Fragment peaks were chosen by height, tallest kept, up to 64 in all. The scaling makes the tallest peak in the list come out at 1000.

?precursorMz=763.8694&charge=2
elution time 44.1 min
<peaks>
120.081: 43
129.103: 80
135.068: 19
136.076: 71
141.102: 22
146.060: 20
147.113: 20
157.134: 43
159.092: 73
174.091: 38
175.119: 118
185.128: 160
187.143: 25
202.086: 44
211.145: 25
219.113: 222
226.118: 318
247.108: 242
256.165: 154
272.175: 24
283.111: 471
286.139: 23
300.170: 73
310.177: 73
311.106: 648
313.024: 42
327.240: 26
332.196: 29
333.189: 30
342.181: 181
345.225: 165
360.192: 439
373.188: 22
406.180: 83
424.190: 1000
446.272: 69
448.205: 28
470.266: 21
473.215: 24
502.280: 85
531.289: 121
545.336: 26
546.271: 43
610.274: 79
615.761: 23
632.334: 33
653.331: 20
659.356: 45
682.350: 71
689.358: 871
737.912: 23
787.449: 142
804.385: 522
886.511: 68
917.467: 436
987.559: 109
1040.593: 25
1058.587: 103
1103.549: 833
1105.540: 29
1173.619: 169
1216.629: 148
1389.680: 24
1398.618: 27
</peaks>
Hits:
#1 M(ox)YIWIDGTGEGLR (99%)
Modified residues: oxidation on M1
Molecular formula: C68H103N17O21S
Calculated mass: 1525.7235 Da
Precursor error: +0.5 ppm
Explained intensity: 71%
Bonds covered: 9 of 12
Protein's organism: Homo sapiens
Order taken from the database: M1-Y2, G9-E10, G11-L12
Matched peaks:
imm(Y) 136.076
imm(W) 159.092
y(1)+ 175.119
b(2)-CH4SO+ 247.108
int. IW-CO 272.175
a(2)+ 283.111
int. IDG 286.139
int. IW 300.170
b(2)+ 311.106
y(3)+ 345.225
b(3)-CH4SO+ 360.192
b(3)-H2O+ 406.180
b(3)+ 424.190
y(5)+ 531.289
b(4)-CH4SO+ 546.271
b(4)+ 610.274
y(6)+ 632.334
b(5)-CH4SO+ 659.356
y(7)+ 689.358
y(8)+ 804.385
y(9)+ 917.467
y(10)+ 1103.549
y(11)+ 1216.629

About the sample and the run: Source species: Homo sapiens. Peptides were fragmented with HCD.